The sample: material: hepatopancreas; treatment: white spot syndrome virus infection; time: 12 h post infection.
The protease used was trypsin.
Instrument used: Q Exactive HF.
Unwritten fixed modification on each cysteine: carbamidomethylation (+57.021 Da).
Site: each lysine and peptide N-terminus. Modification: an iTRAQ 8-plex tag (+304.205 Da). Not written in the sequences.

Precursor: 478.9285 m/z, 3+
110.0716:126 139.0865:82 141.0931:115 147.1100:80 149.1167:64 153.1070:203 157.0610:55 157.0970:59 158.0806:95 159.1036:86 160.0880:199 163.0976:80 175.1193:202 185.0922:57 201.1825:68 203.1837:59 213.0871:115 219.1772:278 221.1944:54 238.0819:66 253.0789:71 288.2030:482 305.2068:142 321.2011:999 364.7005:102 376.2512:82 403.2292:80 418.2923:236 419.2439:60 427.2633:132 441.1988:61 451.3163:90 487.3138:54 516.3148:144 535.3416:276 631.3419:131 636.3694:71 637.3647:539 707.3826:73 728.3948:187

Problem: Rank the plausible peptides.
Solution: ISSDPDLDLR
Certainty: 0.99

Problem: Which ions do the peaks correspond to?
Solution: 175.1193 -> y1 | 288.2030 -> y2 | 403.2292 -> y3 | 516.3148 -> y4 | 631.3419 -> y5 | 728.3948 -> y6 | 364.7005 -> y6²⁺ | 418.2923 -> b1 | 707.3826 -> b4 | 487.3138 -> b2-H2O | 441.1988 -> DPDL internal

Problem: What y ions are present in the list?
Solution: y1, y2, y3, y4, y5 and y6.

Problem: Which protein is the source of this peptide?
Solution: Putative ester hydrolase C11orf54-like isoform X1 (C7M84_023333, A0A423U463), residues 250 to 259; the same sequence is also encoded elsewhere (other genes: 1).

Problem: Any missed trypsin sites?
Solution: Missed sites: 0.